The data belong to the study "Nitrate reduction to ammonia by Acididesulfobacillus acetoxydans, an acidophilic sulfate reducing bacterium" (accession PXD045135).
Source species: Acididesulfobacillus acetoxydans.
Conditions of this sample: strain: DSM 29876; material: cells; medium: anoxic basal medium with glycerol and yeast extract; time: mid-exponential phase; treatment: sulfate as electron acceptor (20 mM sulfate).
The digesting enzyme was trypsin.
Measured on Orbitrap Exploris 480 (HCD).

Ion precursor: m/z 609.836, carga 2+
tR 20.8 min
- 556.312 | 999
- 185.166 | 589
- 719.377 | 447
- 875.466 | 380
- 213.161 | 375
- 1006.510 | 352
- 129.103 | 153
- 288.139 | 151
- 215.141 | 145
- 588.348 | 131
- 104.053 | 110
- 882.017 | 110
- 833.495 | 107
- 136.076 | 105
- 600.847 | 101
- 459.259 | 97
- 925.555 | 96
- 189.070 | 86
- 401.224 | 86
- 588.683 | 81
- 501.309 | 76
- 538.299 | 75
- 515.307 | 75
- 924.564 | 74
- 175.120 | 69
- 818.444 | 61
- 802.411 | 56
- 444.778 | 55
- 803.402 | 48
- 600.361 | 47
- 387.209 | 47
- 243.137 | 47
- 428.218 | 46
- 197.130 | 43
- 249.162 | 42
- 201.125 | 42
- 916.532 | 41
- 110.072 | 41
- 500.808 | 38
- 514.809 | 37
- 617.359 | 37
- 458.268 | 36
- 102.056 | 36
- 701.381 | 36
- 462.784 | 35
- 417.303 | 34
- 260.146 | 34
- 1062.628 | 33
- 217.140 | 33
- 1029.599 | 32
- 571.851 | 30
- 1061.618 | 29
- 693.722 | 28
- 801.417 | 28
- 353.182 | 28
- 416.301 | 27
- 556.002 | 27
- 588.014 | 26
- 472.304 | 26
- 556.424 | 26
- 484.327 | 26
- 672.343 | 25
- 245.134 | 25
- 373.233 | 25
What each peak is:
459.259 y5
556.312 y6 +P
719.377 y7 +Y
818.444 y8 +V
875.466 y9 +G
1006.510 y10 +M
213.161 b2 +VI
401.224 b4 +MG
129.103 y1-H2O
538.299 y6-H2O
801.417 y8-NH3
185.166 a2
189.070 int. MG
217.140 int. IM-CO
245.134 int. IM
288.139 int. MGV
353.182 int. PPSA
104.053 imm(M)
136.076 imm(Y)
Best match: VIMGVYPPSAGK, probability 99%
Monoisotopic mass: 1217.6478 Da
Explained intensity: 64%
Bond coverage: 6 of 11
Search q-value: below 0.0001
Protein's organism: Acididesulfobacillus acetoxydans
Order not fixed by the main ion series: V1-I2, P8-K12